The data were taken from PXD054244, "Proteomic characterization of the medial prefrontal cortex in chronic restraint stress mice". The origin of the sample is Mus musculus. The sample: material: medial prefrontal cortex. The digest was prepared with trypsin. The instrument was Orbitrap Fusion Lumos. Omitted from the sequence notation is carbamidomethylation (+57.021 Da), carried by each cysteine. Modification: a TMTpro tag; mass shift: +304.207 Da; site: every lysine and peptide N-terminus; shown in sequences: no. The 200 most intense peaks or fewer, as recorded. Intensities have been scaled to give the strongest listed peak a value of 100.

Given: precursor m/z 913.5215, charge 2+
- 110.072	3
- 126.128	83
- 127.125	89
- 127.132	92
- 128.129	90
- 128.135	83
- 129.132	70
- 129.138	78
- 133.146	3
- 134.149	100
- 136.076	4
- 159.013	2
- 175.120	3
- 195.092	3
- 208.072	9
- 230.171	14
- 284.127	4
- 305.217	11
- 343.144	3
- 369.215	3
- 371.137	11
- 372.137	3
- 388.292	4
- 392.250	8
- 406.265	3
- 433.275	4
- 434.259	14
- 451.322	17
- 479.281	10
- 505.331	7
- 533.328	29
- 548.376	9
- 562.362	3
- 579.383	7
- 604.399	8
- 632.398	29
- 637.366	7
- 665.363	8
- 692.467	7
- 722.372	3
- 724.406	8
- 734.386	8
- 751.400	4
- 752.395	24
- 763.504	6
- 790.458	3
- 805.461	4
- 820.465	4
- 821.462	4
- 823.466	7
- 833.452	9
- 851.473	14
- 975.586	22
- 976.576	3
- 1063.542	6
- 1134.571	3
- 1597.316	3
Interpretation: SSWSVPDALQK (confidence 99%)
Mods: only the fixed ones | Monoisotopic mass: 1825.0231 Da | Matched intensity: 79% | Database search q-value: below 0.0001 | Source protein: Stromal interaction molecule 2 (Stim2, P83093) | Protein positions: 343-353 | Protein's organism: Mus musculus | Precursor neutral mass: 1825.028 Da | Order not shown by the fragments: P6-D7
Annotation:
* 126.128 = reporter ion
* 127.125 = reporter ion
* 127.132 = reporter ion
* 128.129 = reporter ion
* 128.135 = reporter ion
* 129.132 = reporter ion
* 129.138 = reporter ion
* 133.146 = reporter ion
* 134.149 = reporter ion
* 284.127 = int PDA
* 305.217 = whole tag
* 392.250 = b1
* 451.322 = y1
* 479.281 = b2
* 579.383 = y2
* 637.366 = a3
* 665.363 = b3
* 692.467 = y3
* 734.386 = b4-H2O
* 752.395 = b4
* 763.504 = y4
* 833.452 = b5-H2O
* 975.586 = y6
* 1063.542 = b7